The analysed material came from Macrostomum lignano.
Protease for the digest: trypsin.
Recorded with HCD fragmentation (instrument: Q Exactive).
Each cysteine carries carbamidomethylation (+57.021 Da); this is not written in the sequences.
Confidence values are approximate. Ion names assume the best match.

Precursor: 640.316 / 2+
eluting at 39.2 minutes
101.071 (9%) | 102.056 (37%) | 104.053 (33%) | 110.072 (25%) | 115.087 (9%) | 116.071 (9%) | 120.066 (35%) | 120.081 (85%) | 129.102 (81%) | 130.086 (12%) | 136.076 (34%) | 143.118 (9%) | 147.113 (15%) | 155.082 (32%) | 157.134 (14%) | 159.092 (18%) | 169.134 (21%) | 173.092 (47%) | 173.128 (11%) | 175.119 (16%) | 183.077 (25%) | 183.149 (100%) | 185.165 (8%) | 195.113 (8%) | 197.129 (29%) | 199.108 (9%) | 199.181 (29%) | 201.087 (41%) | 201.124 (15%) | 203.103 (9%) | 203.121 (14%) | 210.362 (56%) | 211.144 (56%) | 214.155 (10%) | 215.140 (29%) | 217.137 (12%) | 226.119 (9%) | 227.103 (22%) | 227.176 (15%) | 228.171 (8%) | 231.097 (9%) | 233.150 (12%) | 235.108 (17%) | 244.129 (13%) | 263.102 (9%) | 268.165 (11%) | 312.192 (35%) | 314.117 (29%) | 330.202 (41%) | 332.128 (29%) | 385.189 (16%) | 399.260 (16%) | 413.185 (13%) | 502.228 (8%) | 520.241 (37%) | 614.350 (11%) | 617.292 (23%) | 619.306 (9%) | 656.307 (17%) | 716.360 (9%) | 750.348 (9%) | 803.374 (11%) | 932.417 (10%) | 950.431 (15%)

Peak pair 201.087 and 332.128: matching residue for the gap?
For a gap of 131.041, the match is methionine (M), with residue mass 131.040.

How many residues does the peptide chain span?
11 residues.

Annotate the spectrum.
120.066 y1; 233.150 y2; 330.202 y3; 201.087 b2; 332.128 b3; 950.431 b8; 215.140 y2-H2O; 312.192 y3-H2O; 183.077 b2-H2O; 314.117 b3-H2O; 413.185 b4-H2O; 656.307 b6-H2O; 803.374 b7-H2O; 932.417 b8-H2O; 102.056 a1; 173.092 a2; 520.241 internal KDFE; 104.053 immonium M; 120.081 immonium F

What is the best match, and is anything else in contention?
EAMVKDFEPLT
Est. probability: 99%

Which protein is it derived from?
Histidine kinase/HSP90-like ATPase domain-containing protein (BOX15_Mlig026879g2, A0A267DKT5), residues 609 to 619; the same sequence is also encoded elsewhere (other genes: 5).

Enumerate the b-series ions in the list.
b2, b3 and b8.

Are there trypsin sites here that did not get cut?
Missed after K5; count 1.

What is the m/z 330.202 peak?
You are looking at y3 at m/z 330.202, which corresponds to the last 3 residues (PLT), charge 1+.